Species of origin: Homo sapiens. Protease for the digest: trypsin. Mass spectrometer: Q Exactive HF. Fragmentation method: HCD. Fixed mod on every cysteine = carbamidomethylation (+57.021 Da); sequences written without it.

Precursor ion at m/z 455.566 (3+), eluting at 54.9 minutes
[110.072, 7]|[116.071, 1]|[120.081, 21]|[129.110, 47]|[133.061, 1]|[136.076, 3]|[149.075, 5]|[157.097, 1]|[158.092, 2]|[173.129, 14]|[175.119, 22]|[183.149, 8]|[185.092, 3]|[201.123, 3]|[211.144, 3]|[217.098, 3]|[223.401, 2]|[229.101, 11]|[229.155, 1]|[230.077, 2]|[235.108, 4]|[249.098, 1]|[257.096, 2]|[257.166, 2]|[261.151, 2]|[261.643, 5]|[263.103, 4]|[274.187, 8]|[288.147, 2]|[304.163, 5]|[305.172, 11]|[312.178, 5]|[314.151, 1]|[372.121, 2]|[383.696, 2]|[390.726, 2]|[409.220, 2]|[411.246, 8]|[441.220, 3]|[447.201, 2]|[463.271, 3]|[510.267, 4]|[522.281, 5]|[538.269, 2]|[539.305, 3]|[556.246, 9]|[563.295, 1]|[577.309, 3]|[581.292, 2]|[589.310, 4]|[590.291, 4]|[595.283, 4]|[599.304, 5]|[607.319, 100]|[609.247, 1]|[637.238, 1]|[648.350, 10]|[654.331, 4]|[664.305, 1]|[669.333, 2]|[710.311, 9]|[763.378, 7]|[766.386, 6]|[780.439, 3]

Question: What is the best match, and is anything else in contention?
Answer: PLTTADPIDEHR [0.99]

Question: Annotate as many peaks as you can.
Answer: {"Imm-H": 110.072, "y1-NH3": 158.092, "y1": 175.119, "a2": 183.149, "b2": 211.144, "y2": 312.178, "y6(2+)": 383.696, "y3": 441.220, "y4": 556.246, "b6-H2O": 581.292, "b6": 599.304, "y5": 669.333, "y6": 766.386}

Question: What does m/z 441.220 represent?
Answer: m/z 441.220 is y3: the last 3 residues (EHR), charge 1+.

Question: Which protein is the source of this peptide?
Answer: Kinesin-like protein KIF2A (KIF2A, O00139), residues 212 to 223.

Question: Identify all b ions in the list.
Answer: b2 and b6.

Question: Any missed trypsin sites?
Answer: No.